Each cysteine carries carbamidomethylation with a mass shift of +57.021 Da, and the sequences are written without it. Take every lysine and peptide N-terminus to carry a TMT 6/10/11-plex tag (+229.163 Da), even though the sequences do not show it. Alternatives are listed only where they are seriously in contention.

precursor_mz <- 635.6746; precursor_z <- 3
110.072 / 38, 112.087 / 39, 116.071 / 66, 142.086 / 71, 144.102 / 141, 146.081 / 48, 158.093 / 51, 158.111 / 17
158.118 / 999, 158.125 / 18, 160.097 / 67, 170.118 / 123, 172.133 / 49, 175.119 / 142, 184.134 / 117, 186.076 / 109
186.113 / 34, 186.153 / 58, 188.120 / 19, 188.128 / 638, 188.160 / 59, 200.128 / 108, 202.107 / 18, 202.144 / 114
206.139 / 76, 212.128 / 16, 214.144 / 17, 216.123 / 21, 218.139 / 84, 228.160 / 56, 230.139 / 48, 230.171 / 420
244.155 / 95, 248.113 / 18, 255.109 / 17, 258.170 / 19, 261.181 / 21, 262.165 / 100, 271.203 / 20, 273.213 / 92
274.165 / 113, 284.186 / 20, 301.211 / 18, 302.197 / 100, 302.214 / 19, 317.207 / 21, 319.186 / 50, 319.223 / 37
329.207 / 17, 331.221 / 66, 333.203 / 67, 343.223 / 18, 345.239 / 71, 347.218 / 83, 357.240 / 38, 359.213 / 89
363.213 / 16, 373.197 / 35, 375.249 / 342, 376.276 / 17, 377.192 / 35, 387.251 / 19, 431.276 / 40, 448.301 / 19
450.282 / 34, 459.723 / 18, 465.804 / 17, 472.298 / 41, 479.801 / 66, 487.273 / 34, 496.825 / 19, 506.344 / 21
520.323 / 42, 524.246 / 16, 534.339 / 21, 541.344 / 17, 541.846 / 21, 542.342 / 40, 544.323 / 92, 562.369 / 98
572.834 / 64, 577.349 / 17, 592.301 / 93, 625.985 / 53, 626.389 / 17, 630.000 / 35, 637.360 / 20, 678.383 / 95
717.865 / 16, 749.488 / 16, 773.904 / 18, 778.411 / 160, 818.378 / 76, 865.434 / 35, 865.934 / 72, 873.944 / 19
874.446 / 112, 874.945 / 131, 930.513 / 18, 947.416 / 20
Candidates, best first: {"ELKEEGPNSSSNR": "90%"}
Theoretical neutral mass: 1904.0005 Da
Precursor mass error: +0.8 ppm
Explained intensity: 18%
Cleavages seen: 7 of 12
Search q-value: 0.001
From protein: Transforming, acidic coiled-coil containing protein 2 (Tacc2, E9Q8T1)
Protein's organism: Mus musculus
Residues whose order the peaks leave open: K3-E4, P7-N8, S9-N12
Assignments:
* 175.12 = y1
* 818.38 = y8
* 947.42 = y9
* 773.90 = y12(2+)
* 359.21 = b1
* 472.30 = b2
* 479.80 = b4(2+)
* 544.32 = b5(2+)
* 572.83 = b6(2+)
* 678.38 = b8(2+)
* 158.09 = y1-NH3
* 331.22 = a1
* 630.00 = precursor-NH3(3+)
* 112.09 = imm. R-NH3
* 230.17 = whole tag

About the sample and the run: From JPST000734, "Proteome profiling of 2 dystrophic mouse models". Material from Mus musculus was analysed. Recorded for this sample: strain: C57BL/6 background; material: tibialis anterior muscle; health: mixed: healthy and Duchenne muscular dystrophy models; time: 16 weeks of age; multiplexed genotypes: wild type, mdx, mdx52 (3 mice each); fraction: IEF fraction 67. Protein digestion was performed with trypsin. Which instrument and fragmentation? Q Exactive and HCD.